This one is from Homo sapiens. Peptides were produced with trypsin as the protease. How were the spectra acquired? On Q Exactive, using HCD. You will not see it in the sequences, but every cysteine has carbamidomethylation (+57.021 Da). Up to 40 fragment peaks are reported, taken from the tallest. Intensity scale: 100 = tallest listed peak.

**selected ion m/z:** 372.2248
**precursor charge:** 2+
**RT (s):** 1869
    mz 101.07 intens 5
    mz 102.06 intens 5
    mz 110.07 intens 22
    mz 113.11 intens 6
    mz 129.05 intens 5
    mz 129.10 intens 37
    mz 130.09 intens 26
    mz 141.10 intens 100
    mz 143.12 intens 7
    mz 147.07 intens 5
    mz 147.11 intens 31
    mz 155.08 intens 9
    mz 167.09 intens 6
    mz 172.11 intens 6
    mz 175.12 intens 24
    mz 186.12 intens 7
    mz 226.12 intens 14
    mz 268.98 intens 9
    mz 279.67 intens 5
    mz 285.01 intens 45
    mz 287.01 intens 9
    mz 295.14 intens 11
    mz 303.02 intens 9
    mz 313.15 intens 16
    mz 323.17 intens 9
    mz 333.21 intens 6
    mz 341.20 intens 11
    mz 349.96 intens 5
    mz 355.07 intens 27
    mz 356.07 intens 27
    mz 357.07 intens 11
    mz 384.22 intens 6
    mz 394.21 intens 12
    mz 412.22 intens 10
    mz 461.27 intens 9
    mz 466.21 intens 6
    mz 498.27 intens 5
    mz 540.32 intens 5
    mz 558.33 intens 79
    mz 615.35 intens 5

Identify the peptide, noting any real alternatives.
KGPSVQK
Match probability: 0.90
Next best: nothing close

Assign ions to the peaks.
101.07: immonium Q, 129.10: y1-H2O, 130.09: y1-NH3, 147.11: y1, 186.12: b2, 279.67: y5++, 412.22: int PSVQ, 461.27: y4, 540.32: y5-H2O, 558.33: y5, 615.35: y6

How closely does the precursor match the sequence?
Error in ppm: +1.8 (calculated m/z 372.2241).

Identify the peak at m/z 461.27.
The peak at m/z 461.27 comes from y4, that is, the last 4 residues (SVQK), charge 1+.

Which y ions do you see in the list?
y1, y4, y5 and y6.